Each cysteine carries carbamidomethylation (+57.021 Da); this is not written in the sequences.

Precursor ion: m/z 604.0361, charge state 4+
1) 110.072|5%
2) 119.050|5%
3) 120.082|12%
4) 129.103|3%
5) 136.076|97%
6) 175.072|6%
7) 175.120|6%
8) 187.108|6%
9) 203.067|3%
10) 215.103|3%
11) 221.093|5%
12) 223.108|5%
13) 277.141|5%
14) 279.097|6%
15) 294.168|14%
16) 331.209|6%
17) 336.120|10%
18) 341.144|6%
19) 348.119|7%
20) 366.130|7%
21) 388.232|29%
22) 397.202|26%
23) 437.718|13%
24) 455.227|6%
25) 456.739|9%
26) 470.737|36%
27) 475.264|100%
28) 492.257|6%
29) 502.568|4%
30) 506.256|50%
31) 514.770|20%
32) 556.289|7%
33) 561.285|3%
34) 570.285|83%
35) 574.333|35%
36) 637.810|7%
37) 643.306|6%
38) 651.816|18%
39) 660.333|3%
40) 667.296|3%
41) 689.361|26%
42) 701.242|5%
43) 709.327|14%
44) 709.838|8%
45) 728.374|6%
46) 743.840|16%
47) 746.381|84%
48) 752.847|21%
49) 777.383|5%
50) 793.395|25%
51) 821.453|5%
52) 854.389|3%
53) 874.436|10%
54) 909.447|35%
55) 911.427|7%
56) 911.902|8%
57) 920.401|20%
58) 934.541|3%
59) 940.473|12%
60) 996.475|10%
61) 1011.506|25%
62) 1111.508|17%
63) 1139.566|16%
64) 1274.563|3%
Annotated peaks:
110.072 immonium H
120.082 immonium F
136.076 immonium Y
175.072 N[Deamidated]S-CO internal
175.120 y1
187.108 b3-H2O++
203.067 N[Deamidated]S internal
215.103 DV internal
221.093 YG internal
277.141 b2-NH3
279.097 YN[Deamidated] internal
294.168 b2
331.209 y3
336.120 YGD internal
348.119 YN[Deamidated]S-H2O internal
366.130 YN[Deamidated]S internal
388.232 y4
397.202 b7++
455.227 y9++
470.737 b8++
475.264 y5
506.256 b9++
561.285 b10-H2O++
570.285 b10++
574.333 y6
643.306 b11-NH3++
651.816 b11++
689.361 y7
709.327 b12++
728.374 y8-H2O
743.840 b13-H2O++
746.381 y8
752.847 b13++
793.395 b7
909.447 y9
920.401 b16++
940.473 b8
996.475 y10
1011.506 b9
1111.508 y11
1139.566 b10
1274.563 y12
Top hit: HRPVSTDFAQYN[Deamidated]SYGDVSGGVR (99%)
Calculated monoisotopic mass: 2412.1095 Da; Share of listed intensity explained: 86%; From protein: Actin-binding LIM protein 1 (ABLIM1, O14639); Taxon: Homo sapiens; Measured neutral mass: 2412.115 Da

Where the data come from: The origin of the sample is Homo sapiens. MS/MS fragmentation: HCD.